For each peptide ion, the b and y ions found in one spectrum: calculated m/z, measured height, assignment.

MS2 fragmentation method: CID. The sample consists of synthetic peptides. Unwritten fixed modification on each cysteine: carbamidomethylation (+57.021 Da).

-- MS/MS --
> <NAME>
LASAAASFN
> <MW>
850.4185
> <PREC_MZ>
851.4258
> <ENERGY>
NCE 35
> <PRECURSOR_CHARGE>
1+
M/Z	relative abundance	Ion
280.129	0.036	y2+
367.161	0.055	y3+
414.235	0.073	b5+
438.198	0.164	y4+
485.272	0.273	b6+
509.235	0.182	y5+
572.304	0.291	b7+
580.273	0.127	y6+
667.305	0.255	y7+
719.372	1.000	b8+

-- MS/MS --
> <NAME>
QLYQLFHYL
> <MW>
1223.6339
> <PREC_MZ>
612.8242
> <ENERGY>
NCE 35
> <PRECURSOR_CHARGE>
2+
M/Z	relative abundance	Ion
242.150	0.125	b2+
295.165	0.312	y2+
405.213	0.250	b3+
432.224	1.000	y3+
465.745	0.125	b7++
492.253	0.188	y7++
533.272	0.250	b4+
547.277	0.625	b8++
579.293	0.875	y4+
646.356	0.062	b5+
692.377	0.812	y5+
793.424	0.062	b6+
820.435	0.188	y6+
930.483	0.250	b7+
983.499	0.375	y7+

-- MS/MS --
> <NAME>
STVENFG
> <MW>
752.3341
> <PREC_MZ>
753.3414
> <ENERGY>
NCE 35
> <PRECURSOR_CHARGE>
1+
M/Z	relative abundance	Ion
337.151	0.050	y3+
417.198	0.070	b4+
466.193	0.060	y4+
531.241	0.220	b5+
565.262	0.060	y5+
678.309	1.000	b6+

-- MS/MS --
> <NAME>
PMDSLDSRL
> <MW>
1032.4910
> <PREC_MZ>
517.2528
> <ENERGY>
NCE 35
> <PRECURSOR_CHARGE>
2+
M/Z	relative abundance	Ion
229.101	0.190	b2+
245.635	0.010	y4++
288.203	0.020	y2+
344.127	0.270	b3+
375.235	0.760	y3+
403.206	0.020	y7++
431.159	0.100	b4+
451.705	0.270	b8++
468.726	0.010	y8++
490.262	0.300	y4+
544.244	0.060	b5+
603.346	0.140	y5+
659.271	0.410	b6+
690.378	0.290	y6+
805.405	1.000	y7+
936.445	0.200	y8+

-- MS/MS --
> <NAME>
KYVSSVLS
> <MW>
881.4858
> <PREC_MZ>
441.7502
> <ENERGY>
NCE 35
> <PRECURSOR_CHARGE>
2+
M/Z	relative abundance	Ion
219.134	0.170	y2+
292.166	0.020	b2+
318.202	0.020	y3+
332.687	0.030	b6++
389.229	0.880	b7++
391.234	0.150	b3+
405.234	0.030	y4+
478.266	0.030	b4+
492.266	0.120	y5+
565.298	0.040	b5+
591.335	0.030	y6+
664.366	0.620	b6+
777.451	1.000	b7+

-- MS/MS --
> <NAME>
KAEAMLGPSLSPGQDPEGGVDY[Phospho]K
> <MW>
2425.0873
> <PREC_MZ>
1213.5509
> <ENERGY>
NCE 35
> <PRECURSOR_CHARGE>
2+
M/Z	relative abundance	Ion
390.142	0.130	y2+
400.219	0.010	b4+
505.169	0.050	y3+
531.260	0.040	b5+
604.238	0.020	y4+
644.344	0.130	b6+
661.259	0.030	y5+
684.353	0.010	b14++
701.365	0.090	b7+
718.281	0.180	y6+
798.418	0.030	b8+
847.323	0.040	y7+
883.425	0.010	b18++
885.450	0.040	b9+
944.376	1.000	y8+
961.470	0.010	b20++
998.534	0.210	b10+
1018.983	0.010	b21++
1049.464	0.030	y20++
1059.403	0.060	y9+
1085.566	0.380	b11+
1113.985	0.020	y21++
1140.498	0.020	b22++
1149.503	0.030	y22++
1182.619	0.020	b12+
1239.640	0.020	b13+
1244.483	0.170	y11+
1341.536	0.340	y12+
1367.699	0.080	b14+
1428.568	0.100	y13+
1482.726	0.640	b15+
1541.652	0.030	y14+
1628.684	0.040	y15+
1708.821	0.080	b17+
1725.737	0.100	y16+
1765.843	0.040	b18+
1782.758	0.130	y17+
1822.864	0.010	b19+
1895.842	0.040	y18+
1921.932	0.040	b20+

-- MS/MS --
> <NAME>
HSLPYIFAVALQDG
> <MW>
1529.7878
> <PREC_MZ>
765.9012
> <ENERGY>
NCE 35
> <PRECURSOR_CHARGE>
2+
M/Z	relative abundance	Ion
225.098	0.020	b2+
319.125	0.120	y3+
338.182	0.040	b3+
429.729	0.070	b7++
432.209	0.150	y4+
435.235	0.080	b4+
465.248	0.050	b8++
503.246	0.450	y5+
514.782	0.220	b9++
550.300	0.550	b10++
598.298	0.180	b5+
602.314	0.220	y6+
606.842	0.520	b11++
670.872	0.340	b12++
673.352	0.290	y7+
711.382	0.310	b6+
728.385	1.000	b13++
820.420	0.240	y8+
858.451	0.300	b7+
929.488	0.230	b8+
933.504	0.170	y9+
1028.556	0.840	b9+
1096.567	0.020	y10+
1099.594	0.320	b10+
1193.620	0.060	y11+
1212.678	0.260	b11+

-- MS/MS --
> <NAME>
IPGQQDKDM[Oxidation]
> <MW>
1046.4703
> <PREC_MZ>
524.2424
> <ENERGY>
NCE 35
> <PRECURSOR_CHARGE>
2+
M/Z	relative abundance	Ion
211.144	0.010	b2+
281.080	0.020	y2+
396.224	0.010	b4+
409.175	0.030	y3+
441.719	0.020	b8++
467.700	1.000	y8++
639.310	0.020	b6+
652.261	0.040	y5+
767.405	0.030	b7+
837.341	0.120	y7+
882.432	0.040	b8+
934.393	0.040	y8+